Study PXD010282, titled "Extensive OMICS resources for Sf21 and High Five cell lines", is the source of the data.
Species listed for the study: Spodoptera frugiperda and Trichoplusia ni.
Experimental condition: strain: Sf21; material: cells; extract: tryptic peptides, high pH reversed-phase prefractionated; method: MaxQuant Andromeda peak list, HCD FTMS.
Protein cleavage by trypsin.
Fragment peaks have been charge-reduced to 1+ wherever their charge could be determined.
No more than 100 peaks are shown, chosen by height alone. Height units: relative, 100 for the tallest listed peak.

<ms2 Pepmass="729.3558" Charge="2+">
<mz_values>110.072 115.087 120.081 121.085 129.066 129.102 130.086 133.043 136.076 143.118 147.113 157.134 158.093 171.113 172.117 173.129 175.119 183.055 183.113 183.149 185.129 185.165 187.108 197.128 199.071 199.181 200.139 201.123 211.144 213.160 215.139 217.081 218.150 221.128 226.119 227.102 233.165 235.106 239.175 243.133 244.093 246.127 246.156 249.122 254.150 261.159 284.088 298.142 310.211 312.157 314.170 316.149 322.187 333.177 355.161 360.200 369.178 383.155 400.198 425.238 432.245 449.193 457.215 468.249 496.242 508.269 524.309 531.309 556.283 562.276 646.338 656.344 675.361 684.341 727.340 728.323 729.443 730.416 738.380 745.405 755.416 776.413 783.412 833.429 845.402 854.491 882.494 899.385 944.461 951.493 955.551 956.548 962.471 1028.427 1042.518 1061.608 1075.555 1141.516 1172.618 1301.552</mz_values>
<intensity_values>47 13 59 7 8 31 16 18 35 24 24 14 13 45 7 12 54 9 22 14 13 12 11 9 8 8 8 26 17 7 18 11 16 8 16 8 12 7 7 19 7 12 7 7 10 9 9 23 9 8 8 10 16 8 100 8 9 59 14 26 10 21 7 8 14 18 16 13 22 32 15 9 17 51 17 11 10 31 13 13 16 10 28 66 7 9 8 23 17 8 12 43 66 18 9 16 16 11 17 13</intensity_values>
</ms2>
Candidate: [-17.0265]-QGDVIEGTIIC[+57.0215]NR [confident]
Modified residues: cyclisation to pyroglutamate on the N-terminus and carbamidomethylation on C11; Precursor error: -0.7 ppm; Share of listed intensity explained: 28%; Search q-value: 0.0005; Observed mass: 1456.697 Da; Order not shown by the fragments: Q1-D3, C11-N12
Explained peaks: 355.161 a4, 962.471 y8, 833.429 y7, 383.155 b4, 175.119 y1, 562.276 y4, 449.193 y3, 133.043 imm C(cam), 675.361 y5, 944.461 y8-H2O, 1075.555 y9, 496.242 b5, 158.093 y1-NH3, 776.413 y6, 284.088 b3, 468.249 a5